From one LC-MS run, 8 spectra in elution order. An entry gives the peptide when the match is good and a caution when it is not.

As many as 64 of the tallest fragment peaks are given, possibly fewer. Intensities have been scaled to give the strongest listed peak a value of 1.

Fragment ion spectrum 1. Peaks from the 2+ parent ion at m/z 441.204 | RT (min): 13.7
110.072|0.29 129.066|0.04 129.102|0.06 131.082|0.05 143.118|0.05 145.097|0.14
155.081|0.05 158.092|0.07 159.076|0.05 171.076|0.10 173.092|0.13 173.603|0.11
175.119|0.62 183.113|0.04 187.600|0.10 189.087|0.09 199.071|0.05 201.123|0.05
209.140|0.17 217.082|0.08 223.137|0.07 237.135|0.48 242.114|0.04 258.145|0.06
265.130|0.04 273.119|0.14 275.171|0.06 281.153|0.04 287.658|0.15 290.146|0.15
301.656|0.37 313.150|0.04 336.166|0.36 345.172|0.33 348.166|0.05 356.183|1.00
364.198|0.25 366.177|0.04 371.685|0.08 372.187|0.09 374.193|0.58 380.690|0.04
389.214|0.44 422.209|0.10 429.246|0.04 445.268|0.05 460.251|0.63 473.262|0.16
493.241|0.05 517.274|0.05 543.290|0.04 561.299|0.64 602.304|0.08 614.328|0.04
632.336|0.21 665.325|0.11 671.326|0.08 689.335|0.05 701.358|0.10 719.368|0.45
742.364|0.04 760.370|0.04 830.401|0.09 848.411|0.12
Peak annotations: 275.17: y2 +QK, 665.33: y6, 217.08: b2 +TD, 129.10: y1-H2O, 258.15: y2-NH3, 372.19: y3-H2O, 199.07: b2-H2O, 189.09: a2
Candidates, best first:
1. TDGFADQK (confidence 0.80)
2. none of these (confidence 0.20)
Probable second peptide in the scan: HVHVESATAVDR [z=3] - 175.12: y1, 237.14: b2, 290.15: y2, 374.19: b3, 389.21: y3, 460.25: y4, 473.26: b4, 561.30: y5, 602.30: b5, 632.34: y6, 689.34: b6, 719.37: y7, 760.37: b7, 848.41: y8

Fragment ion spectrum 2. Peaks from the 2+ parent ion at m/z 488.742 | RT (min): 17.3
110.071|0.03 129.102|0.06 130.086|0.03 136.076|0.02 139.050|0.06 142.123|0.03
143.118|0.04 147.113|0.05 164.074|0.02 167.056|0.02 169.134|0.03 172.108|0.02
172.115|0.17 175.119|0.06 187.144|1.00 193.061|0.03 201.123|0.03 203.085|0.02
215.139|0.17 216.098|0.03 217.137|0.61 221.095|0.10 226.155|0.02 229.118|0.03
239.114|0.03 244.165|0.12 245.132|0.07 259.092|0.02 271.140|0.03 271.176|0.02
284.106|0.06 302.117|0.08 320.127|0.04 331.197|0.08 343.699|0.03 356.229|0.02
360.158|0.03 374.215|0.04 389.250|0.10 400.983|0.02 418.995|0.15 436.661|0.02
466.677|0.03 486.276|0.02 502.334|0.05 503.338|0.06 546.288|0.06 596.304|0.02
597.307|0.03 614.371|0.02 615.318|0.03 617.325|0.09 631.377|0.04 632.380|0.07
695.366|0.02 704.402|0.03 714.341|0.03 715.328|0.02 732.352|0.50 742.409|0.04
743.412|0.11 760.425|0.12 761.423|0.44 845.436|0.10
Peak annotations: 147.11: y1 +K, 244.17: y2 +P, 331.20: y3 +S, 546.29: y5 +SQ, 617.33: y6 +A, 732.35: y7 +D, 845.44: y8 +I, 245.13: b2 +MI, 360.16: b3 +D, 129.10: y1-H2O, 130.09: y1-NH3, 226.16: y2-H2O, 714.34: y7-H2O, 715.33: y7-NH3, 217.14: a2
Candidates, best first:
1. MIDASQSPK (confidence 0.99)
Modifications: none | Share of listed intensity explained: 33% | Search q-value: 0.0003 | Organism: Phaffia rhodozyma

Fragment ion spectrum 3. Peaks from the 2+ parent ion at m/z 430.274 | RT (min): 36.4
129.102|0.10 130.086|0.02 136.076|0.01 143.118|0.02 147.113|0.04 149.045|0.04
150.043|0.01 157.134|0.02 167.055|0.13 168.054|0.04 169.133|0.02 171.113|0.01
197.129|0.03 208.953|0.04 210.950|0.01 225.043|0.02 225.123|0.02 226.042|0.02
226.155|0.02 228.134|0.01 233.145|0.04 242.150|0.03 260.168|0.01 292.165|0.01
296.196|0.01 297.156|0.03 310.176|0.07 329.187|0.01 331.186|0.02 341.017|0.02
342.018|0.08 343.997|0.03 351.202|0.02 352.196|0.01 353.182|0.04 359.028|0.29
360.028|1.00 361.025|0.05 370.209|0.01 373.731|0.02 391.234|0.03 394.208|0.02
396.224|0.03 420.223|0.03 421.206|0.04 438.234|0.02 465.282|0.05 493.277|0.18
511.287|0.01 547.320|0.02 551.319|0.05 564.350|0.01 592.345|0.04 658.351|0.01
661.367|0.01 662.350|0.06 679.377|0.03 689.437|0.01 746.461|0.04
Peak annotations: 147.11: y1 +K, 391.23: y3 +PF, 260.17: y4 2+ +K, 689.44: y6 +GL, 746.46: y7 +G, 373.73: y7 2+, 171.11: b2 +LG, 228.13: b3 +G, 129.10: y1-H2O, 130.09: y1-NH3, 226.16: b5-H2O 2+, 143.12: a2
Candidates, best first:
1. LGGLKPFK (confidence 0.90)
Modifications: none | Share of listed intensity explained: 11% | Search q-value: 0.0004 | Organism: Phaffia rhodozyma

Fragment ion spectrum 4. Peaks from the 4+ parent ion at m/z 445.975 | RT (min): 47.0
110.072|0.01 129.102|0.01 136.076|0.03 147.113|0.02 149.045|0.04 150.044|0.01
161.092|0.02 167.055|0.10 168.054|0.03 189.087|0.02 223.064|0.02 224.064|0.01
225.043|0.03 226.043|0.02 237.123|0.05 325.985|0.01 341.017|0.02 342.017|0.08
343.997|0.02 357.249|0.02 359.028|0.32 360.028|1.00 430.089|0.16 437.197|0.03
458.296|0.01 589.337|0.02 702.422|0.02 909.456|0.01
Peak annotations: 147.11: y1 +K, 909.46: y8, 129.10: y1-H2O, 237.12: a2, 110.07: imm H, 136.08: imm Y
Candidates, best first:
1. TYNLDHKPDGWHGLK (confidence 0.60)
2. none of these (confidence 0.40)
Probable second peptide in the scan: TSIMTPLK [z=2] - 189.09: b2, 357.25: y3, 458.30: y4, 589.34: y5, 702.42: y6

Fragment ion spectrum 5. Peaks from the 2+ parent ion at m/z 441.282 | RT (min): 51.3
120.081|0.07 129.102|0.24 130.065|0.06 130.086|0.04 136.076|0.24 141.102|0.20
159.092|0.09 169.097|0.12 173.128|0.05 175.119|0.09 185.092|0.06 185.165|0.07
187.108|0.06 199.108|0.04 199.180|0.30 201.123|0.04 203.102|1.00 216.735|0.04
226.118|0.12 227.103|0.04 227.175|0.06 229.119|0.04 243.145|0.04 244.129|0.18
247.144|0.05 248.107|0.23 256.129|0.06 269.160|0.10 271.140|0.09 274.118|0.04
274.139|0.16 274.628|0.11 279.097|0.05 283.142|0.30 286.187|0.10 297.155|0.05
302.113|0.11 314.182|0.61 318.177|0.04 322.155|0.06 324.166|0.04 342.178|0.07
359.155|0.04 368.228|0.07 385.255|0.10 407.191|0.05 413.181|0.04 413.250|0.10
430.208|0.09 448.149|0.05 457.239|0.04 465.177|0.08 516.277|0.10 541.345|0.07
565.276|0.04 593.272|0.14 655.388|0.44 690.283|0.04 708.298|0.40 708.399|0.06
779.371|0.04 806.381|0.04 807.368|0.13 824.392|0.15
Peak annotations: 175.12: y1 +R, 385.26: y3 +PL, 541.35: y5 +GV, 655.39: y6 +N, 227.18: b2 +LI, 368.23: y3-NH3, 199.18: a2
Candidates, best first:
1. LINGVPLR (confidence 0.90)
Modifications: none | Share of listed intensity explained: 14% | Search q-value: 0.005 | Organism: Phaffia rhodozyma

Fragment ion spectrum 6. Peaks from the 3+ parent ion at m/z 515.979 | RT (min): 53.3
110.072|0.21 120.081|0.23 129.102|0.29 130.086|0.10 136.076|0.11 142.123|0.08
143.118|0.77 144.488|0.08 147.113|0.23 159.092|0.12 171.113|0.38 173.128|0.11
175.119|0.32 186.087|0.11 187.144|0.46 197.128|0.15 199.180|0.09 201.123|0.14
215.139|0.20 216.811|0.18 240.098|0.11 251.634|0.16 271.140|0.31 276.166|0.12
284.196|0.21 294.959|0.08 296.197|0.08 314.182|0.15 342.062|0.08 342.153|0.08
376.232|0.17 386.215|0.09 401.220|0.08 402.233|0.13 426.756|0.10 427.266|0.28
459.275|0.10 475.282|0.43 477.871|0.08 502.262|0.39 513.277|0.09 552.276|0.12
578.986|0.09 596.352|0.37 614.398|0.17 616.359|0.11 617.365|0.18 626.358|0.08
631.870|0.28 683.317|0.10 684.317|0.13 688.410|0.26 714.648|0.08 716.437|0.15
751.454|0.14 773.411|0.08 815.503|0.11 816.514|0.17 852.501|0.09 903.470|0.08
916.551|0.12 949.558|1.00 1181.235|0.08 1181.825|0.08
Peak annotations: 175.12: y1 +R, 614.40: y5, 751.45: y6 +H, 376.23: y6 2+, 852.50: y7 +T, 426.76: y7 2+, 949.56: y8 +P, 475.28: y8 2+, 596.35: y9 2+ +K[+114.0429], 631.87: y10 2+ +A, 688.41: y11 2+ +L, 459.28: y11 3+, 171.11: b2 +GL, 284.20: b3 +L, 143.12: a2, 314.18: internal AK[+114.0429], 427.27: internal LAK[+114.0429], 110.07: imm H
Candidates, best first:
1. GLLAK[+114.0429]PTHVNIIR (confidence 0.99)
Modifications: a diglycine remnant of ubiquitin on K5 | Share of listed intensity explained: 46% | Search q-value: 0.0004 | Organism: Phaffia rhodozyma

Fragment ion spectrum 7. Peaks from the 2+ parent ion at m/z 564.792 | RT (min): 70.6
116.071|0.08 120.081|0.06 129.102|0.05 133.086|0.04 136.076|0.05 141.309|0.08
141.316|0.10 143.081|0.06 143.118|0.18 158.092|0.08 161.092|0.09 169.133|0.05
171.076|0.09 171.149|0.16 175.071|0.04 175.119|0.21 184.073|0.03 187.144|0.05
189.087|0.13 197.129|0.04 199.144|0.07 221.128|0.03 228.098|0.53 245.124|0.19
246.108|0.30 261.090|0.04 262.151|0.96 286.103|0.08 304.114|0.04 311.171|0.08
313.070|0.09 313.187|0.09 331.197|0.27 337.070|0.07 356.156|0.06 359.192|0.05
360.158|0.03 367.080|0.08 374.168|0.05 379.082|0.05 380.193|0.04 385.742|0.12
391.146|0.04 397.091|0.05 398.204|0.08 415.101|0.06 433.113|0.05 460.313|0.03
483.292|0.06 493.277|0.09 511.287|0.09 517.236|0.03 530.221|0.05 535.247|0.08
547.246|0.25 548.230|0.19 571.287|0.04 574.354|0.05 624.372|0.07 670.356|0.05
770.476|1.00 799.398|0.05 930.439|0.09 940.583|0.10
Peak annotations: 571.29: y4, 670.36: y5 +V, 799.40: y6 +E, 930.44: y7 +M, 199.14: b2 +VV, 129.10: y1-H2O, 171.15: a2, 120.08: imm F, 136.08: imm Y
Candidates, best first:
1. VVMEVYNFK (confidence 0.90)
Modifications: none | Share of listed intensity explained: 8% | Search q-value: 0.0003 | Organism: Phaffia rhodozyma
Probable second peptide in the scan: STGIPVNSLLK [z=2] - 189.09: b2, 246.11: b3, 359.19: b4, 460.31: y4, 574.35: y5, 770.48: y7, 940.58: y9

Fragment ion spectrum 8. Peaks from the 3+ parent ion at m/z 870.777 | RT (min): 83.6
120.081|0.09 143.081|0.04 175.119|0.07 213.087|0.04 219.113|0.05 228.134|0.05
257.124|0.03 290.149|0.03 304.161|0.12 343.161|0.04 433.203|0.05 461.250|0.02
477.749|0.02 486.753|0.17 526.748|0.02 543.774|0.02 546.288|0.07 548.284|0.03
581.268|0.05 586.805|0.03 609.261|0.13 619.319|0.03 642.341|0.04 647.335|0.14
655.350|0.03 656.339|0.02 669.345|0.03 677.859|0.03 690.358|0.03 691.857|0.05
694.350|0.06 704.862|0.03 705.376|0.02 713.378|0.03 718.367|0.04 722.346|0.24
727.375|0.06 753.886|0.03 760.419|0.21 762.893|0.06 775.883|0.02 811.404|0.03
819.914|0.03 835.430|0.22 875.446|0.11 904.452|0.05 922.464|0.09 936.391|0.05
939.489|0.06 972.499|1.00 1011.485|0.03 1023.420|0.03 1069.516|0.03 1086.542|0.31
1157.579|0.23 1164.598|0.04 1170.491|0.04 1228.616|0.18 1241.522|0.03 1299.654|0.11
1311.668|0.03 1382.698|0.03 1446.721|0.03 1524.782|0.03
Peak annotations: 175.12: y1 +R, 304.16: y2 +E, 433.20: y3 +E, 546.29: y4 +L, 647.34: y5 +T, 760.42: y6 +L, 875.45: y7 +D, 972.50: y8 +P, 486.75: y8 2+, 1086.54: y9 +N, 543.77: y9 2+, 1157.58: y10 +A, 1228.62: y11 +A, 1299.65: y12 +A, 1446.72: y13 +F, 228.13: b2 +LN, 343.16: b3 +D, 609.26: b5 +EH, 722.35: b6 +I, 835.43: b7 +L, 922.46: b8 +S, 1164.60: b9 +K[+114.0429], 1311.67: b10 +F, 656.34: b10 2+, 1382.70: b11 +A, 691.86: b11 2+, 727.38: b12 2+ +A, 1524.78: b13 +A, 762.89: b13 2+, 819.91: b14 2+ +N, 477.75: y8-H2O 2+, 1069.52: y9-NH3, 904.45: b8-H2O, 718.37: b12-H2O 2+, 753.89: b13-H2O 2+, 811.40: b14-NH3 2+, 581.27: a5, 694.35: a6, 143.08: internal AA, 213.09: internal PD, 219.11: internal FA, 257.12: internal AAN, 290.15: internal FAA, 461.25: internal K[+114.0429]FA, 548.28: internal SK[+114.0429]FA, 669.35: internal PDLTLE, 120.08: imm F
Candidates, best first:
1. LNDEHILSK[+114.0429]FAAANPDLTLEER (confidence 0.99)
Modifications: a diglycine remnant of ubiquitin on K9 | Share of listed intensity explained: 89% | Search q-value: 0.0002 | Organism: Phaffia rhodozyma

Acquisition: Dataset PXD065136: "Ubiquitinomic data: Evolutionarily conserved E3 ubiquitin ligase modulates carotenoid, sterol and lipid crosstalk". Sampled organism(s): Phaffia rhodozyma. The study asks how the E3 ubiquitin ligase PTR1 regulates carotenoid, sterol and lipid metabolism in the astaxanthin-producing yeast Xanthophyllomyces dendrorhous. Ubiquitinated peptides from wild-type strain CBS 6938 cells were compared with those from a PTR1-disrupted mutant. Sample details: strain: CBS 6938; material: cells; time: 12 h culture; extract: K-ε-GG ubiquitin remnant peptide enrichment. Proteins were proteolysed with trypsin. Instrument used: Q Exactive HF-X. Fragmentation used: HCD.